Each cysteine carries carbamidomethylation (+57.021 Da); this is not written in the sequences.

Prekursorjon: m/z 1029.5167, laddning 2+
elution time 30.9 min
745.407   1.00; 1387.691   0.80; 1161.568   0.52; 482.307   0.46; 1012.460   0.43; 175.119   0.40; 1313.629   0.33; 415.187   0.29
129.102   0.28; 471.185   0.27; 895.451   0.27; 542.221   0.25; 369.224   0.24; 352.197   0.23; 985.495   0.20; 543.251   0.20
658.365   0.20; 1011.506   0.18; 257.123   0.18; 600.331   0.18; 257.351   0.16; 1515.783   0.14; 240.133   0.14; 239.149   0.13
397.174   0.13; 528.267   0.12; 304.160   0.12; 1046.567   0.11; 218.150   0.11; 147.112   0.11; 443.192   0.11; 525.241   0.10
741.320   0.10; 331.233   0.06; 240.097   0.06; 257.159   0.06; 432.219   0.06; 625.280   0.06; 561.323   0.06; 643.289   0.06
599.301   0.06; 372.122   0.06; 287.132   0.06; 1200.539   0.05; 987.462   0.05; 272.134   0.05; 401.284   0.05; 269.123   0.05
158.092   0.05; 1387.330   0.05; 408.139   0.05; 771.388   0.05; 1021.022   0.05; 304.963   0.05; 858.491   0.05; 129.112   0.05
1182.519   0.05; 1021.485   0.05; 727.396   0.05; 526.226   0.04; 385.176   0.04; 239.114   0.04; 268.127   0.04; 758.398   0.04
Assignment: ASQQQKPEDSTIPSTELAK
Reliability: 99%
Modified residues: none | Calculated mass: 2057.0277 Da | Mass error: -4.3 ppm | Source protein: 26S proteasome non-ATPase regulatory subunit 8 (Psmd8, Q9CX56) | Position in protein: 322-340 | Measured neutral mass: 2057.019 Da | Specificity: one end was not made by the enzyme | Order not shown by the fragments: A1-Q3, P7-D9, S10-T11, P13-S14, T15-E16
Peak assignments:
129.102 y1-H2O
147.112 y1
218.150 y2
257.123 int(QQ)
257.159 int(QK)
269.123 b3-H2O
287.132 b3
331.233 y3
415.187 b4
525.241 b5-H2O
526.226 b5-NH3
528.267 int(PSTEL)
543.251 b5
561.323 y5
599.301 int(PSTELA)
643.289 int(PEDSTI)
727.396 y7-H2O
745.407 y7
758.398 y14(2+)
858.491 y8
985.495 y18-NH3(2+)
1012.460 b9
1046.567 y10
1200.539 b11
1313.629 b12
1387.691 y13
1515.783 y14

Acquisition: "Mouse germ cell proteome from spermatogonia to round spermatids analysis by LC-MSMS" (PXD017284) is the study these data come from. Sampled organism(s): Mus musculus. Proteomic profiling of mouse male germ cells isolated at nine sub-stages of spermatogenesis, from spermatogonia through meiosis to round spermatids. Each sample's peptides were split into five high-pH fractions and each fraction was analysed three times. Conditions of this sample: material: male germ cells; time: round spermatids; fraction: fraction 1. Proteolytic enzyme: trypsin. Peptides were fragmented with HCD and the spectra were recorded on Q Exactive HF.